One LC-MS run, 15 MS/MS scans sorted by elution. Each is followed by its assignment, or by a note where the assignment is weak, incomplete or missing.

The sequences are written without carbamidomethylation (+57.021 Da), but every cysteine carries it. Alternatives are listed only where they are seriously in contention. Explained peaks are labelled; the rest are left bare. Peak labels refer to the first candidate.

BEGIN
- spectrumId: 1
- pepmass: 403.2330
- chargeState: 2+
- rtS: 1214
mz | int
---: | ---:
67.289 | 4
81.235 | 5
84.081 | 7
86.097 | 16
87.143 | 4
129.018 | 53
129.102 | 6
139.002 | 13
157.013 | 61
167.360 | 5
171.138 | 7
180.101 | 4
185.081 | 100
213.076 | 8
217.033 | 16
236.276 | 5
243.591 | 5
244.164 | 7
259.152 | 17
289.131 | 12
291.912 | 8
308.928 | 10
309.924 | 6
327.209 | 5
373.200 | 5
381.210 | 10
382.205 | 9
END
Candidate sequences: none found

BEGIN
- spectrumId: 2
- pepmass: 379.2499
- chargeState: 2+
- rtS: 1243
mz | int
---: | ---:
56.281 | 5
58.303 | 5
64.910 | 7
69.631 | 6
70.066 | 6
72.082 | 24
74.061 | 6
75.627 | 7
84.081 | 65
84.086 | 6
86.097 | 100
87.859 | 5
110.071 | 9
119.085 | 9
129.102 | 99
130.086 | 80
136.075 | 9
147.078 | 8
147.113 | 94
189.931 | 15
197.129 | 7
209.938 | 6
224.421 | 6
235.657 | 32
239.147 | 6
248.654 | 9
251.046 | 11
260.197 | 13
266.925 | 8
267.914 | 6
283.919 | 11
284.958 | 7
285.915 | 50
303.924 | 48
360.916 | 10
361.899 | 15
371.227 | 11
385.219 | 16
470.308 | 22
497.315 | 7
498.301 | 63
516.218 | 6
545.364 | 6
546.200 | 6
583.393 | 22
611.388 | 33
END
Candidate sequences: no reliable match

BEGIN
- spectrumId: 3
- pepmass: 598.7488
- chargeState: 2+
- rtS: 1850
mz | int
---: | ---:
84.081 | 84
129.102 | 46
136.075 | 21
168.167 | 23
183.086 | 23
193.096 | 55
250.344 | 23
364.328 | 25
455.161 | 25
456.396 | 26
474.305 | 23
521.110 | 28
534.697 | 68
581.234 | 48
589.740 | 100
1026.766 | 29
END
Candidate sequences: unknown

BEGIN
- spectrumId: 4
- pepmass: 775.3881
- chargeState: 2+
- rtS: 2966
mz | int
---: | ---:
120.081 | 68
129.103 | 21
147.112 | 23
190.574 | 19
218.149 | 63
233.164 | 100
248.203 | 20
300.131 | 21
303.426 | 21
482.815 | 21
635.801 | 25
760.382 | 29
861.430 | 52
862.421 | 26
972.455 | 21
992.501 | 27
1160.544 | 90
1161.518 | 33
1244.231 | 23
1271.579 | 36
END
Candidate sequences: none found

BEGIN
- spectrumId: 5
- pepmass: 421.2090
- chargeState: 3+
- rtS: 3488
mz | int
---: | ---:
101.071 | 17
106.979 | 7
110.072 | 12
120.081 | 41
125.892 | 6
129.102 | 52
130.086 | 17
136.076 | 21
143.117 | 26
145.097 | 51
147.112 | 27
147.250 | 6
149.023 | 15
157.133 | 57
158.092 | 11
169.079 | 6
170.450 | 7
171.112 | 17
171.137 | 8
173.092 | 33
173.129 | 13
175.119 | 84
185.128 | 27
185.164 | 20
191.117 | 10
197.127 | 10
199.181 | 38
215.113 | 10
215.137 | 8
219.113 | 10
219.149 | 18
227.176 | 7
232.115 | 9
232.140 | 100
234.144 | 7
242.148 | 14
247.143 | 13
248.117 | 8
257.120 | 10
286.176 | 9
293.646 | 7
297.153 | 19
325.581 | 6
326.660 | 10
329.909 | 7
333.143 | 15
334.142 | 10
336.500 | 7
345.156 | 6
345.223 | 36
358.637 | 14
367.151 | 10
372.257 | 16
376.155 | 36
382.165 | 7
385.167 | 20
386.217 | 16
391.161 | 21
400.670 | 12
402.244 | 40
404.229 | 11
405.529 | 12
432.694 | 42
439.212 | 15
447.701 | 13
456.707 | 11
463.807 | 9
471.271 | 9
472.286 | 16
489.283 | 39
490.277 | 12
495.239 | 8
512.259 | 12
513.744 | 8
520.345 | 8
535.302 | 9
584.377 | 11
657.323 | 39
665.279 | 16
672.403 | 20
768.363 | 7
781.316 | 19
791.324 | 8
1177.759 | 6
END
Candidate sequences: unknown

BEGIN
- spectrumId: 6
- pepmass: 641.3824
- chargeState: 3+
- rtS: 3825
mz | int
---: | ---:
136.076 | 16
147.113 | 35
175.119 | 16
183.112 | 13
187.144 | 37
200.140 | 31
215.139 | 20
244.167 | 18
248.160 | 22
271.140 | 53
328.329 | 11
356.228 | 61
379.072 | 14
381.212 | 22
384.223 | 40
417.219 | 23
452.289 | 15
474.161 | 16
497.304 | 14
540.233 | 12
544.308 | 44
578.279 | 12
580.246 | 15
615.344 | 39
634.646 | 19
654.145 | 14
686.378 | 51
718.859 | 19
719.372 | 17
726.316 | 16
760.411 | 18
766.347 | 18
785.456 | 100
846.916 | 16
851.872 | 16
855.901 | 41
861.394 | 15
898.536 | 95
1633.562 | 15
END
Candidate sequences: no peptide assigned
Seems to contain ions of: VGNIIVAAPTQAK/2 at m/z 641.38, with y1 147.113, b3 271.140, b4 384.223, b5 497.304, y5 544.308, y6 615.344, y7 686.378, y8 785.456, y9 898.536

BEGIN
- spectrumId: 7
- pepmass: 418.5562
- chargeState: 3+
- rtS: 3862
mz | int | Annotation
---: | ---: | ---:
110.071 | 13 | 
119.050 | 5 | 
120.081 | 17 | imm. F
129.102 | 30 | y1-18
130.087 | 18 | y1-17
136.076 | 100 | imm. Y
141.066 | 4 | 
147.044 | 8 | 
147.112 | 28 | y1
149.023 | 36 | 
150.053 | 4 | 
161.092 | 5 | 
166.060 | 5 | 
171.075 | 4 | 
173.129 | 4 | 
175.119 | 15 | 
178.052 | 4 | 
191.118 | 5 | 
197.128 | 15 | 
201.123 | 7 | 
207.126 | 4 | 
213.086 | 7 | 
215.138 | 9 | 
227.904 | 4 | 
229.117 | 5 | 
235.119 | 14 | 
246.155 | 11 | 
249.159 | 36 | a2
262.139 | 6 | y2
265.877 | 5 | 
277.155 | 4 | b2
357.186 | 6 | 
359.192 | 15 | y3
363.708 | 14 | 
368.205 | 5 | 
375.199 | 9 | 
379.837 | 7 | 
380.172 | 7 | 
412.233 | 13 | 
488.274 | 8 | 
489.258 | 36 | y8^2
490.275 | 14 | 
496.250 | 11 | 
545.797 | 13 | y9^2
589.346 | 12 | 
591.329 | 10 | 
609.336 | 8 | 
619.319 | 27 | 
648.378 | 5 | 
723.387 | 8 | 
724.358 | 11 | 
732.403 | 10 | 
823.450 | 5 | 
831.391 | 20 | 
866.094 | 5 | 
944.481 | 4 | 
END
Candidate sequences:
  YISDRFLPDK (90%)
Chemical formula: C58H88N14O17
Intensity explained: 42%
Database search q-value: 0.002
Organism: Bacillus atrophaeus
Residues the ladder does not order: S3-L7

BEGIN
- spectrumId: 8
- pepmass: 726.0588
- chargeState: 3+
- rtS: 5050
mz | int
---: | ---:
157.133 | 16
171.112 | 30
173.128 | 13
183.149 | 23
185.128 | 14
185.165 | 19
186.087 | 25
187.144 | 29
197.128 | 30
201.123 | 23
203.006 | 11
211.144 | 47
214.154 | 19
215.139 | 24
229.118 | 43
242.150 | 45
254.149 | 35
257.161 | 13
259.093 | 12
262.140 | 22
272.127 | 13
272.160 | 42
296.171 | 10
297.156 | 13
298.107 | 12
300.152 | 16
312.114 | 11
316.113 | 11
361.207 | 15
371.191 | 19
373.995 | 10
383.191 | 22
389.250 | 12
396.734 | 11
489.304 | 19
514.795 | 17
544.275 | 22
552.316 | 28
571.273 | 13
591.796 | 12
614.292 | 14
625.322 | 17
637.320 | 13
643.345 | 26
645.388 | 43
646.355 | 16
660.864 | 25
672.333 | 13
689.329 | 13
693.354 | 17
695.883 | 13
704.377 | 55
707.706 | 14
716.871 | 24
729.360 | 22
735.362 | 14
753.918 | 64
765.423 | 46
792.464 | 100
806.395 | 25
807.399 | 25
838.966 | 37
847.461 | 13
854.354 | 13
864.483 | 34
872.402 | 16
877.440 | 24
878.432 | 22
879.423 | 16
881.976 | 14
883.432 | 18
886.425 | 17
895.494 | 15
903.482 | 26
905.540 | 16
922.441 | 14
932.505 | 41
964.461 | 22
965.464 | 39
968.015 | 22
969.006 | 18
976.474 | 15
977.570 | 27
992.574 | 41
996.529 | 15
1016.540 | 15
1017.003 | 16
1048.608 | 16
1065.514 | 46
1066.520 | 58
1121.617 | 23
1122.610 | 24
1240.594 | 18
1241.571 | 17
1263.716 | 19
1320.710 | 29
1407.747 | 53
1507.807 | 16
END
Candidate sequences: unassigned

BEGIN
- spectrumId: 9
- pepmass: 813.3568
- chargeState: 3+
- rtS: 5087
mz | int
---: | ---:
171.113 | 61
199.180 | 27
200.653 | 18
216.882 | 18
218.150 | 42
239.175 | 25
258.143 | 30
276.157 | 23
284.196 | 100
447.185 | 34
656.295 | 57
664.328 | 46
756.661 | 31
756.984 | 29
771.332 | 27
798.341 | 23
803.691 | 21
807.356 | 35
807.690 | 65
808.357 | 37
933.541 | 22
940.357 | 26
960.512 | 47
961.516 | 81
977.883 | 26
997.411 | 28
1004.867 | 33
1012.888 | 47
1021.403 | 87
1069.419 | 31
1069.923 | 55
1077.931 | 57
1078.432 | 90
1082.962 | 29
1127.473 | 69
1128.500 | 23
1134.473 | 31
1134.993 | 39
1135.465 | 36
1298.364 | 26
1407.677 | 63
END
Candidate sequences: none found

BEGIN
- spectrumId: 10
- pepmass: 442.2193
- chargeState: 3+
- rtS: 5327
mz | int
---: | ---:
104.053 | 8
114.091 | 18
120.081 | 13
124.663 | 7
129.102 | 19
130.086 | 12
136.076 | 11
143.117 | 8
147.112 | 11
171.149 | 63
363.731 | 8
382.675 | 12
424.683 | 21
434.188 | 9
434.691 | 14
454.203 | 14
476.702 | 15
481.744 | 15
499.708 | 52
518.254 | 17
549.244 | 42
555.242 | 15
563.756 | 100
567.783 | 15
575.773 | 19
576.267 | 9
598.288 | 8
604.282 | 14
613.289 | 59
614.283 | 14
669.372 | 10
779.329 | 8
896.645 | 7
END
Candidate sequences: no confident match

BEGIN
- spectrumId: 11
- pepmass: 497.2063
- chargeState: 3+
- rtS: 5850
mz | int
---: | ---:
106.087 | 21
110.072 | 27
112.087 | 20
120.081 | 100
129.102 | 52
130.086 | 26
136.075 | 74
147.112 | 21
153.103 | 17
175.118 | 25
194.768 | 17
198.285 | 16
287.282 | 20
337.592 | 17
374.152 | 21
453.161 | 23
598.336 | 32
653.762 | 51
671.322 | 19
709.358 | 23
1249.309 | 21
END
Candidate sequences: no confident match

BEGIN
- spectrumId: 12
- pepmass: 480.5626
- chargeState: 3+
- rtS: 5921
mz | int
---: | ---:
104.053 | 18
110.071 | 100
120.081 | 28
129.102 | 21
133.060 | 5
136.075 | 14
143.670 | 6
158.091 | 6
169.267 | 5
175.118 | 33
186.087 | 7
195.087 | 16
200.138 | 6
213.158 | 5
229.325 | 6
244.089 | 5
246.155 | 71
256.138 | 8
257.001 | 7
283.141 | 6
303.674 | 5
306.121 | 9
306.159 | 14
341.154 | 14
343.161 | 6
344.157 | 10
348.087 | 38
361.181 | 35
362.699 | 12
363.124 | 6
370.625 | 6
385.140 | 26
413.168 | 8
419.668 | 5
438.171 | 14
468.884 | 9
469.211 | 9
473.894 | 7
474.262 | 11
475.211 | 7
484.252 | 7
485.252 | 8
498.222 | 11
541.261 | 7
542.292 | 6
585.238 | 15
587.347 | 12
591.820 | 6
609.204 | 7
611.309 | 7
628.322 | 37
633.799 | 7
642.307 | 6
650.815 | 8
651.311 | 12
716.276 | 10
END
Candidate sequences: none found

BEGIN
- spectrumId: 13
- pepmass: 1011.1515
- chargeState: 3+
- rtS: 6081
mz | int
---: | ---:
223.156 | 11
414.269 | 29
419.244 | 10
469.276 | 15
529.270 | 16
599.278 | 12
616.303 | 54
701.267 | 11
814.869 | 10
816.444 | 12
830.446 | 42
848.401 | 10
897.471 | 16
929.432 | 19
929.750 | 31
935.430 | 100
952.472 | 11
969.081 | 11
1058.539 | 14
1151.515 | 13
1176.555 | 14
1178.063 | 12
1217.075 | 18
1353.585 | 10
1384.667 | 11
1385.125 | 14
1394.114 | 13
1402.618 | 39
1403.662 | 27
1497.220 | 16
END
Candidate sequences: no peptide assigned

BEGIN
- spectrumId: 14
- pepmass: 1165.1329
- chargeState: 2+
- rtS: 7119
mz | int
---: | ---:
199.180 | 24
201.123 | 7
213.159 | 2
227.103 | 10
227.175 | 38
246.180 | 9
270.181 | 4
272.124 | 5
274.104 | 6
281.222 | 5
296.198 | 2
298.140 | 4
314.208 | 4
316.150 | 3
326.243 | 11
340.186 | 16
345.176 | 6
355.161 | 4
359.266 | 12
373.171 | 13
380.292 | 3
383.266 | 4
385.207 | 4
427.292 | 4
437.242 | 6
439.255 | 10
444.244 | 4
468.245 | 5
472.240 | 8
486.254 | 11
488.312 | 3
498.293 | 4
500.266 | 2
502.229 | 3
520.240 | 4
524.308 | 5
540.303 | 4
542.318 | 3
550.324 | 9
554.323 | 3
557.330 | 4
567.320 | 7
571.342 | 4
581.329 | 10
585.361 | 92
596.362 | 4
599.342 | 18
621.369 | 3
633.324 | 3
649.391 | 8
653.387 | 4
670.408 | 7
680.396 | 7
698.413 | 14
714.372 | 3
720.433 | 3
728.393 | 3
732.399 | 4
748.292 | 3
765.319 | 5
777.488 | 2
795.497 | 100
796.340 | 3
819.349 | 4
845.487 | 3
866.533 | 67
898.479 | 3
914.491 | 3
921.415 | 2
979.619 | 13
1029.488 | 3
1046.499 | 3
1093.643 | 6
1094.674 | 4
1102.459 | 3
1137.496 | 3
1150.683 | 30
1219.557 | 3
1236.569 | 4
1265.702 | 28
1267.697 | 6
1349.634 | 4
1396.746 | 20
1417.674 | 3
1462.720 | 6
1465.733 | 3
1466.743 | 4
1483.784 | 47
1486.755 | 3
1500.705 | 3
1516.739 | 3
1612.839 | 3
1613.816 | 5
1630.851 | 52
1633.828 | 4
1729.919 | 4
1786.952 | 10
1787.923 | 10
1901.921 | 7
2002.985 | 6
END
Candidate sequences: not identified
Seems to contain ions of: LIVTDGVFSMDGNIAPLPEIVK/2 at m/z 1164.63, with b2 227.175, y2 246.180, b3 326.243, y3 359.266, b4 427.292, y4 488.312, b5 542.318, y5 585.361, b6 599.342, b7 698.413, y7 795.497, y8 866.533, y9 979.619, y11 1150.683, y12 1265.702, b13 1349.634, y13 1396.746, b14 1462.720, y14 1483.784, y15 1630.851, y16 1729.919, y17 1786.952

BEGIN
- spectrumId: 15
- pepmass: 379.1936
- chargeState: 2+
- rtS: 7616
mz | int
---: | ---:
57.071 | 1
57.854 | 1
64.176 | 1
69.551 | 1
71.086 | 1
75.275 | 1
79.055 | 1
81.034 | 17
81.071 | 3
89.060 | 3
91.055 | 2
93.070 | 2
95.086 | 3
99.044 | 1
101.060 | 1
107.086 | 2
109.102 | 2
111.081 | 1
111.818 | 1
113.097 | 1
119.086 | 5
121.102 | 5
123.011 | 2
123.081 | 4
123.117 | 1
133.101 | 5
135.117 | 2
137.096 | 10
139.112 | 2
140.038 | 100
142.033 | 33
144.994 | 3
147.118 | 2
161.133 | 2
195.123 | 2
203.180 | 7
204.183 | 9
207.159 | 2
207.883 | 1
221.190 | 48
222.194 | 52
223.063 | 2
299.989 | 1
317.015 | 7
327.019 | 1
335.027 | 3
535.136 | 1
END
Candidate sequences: no reliable match

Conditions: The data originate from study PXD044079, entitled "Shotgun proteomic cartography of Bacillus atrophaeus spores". The sample was taken from Bacillus atrophaeus ATCC 9372. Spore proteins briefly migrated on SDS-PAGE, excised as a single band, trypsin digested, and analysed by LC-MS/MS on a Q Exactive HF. Proteolysis: trypsin. Mass spectrometer used: Q Exactive HF.